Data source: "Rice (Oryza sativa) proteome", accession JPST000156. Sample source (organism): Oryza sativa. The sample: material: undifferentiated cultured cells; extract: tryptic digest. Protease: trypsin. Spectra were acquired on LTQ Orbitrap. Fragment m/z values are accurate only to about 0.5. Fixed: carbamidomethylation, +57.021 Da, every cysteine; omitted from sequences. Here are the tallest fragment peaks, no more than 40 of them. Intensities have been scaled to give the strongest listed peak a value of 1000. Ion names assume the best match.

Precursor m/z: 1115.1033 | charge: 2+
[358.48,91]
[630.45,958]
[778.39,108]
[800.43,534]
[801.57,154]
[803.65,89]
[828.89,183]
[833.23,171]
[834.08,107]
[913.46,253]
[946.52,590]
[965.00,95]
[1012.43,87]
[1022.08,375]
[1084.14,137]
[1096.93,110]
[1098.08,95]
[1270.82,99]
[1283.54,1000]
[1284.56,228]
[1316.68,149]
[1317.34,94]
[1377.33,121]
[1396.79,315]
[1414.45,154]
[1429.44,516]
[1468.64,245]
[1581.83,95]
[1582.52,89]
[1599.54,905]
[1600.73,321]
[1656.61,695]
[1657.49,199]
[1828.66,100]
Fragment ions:
y6: 630.45
y8 +GL: 800.43
y9 +I: 913.46
y10 +V: 1012.43
y13 +GVD: 1283.54
y14 +I: 1396.79
y16 +PY: 1656.61
y16 2+: 828.89
y18 +GD: 1828.66
y20 2+ +LT: 1022.08
b8: 833.23
b9 +I: 946.52
b13: 1316.68
b14 +I: 1429.44
b16 +GL: 1599.54
b15-H2O: 1468.64
b16-H2O: 1581.83
y8 iso1: 801.57
b8 iso1: 834.08
y13 iso1: 1284.56
b16 iso1: 1600.73
y16 iso1: 1657.49
Proposed sequence: SVLTGDPYIGVDVIGLPSEVAK
Reliability: probable, 90%
Mods: none; Share of listed intensity explained: 86%; Cleavages seen: 9 of 21; Measured neutral mass: 2228.192 Da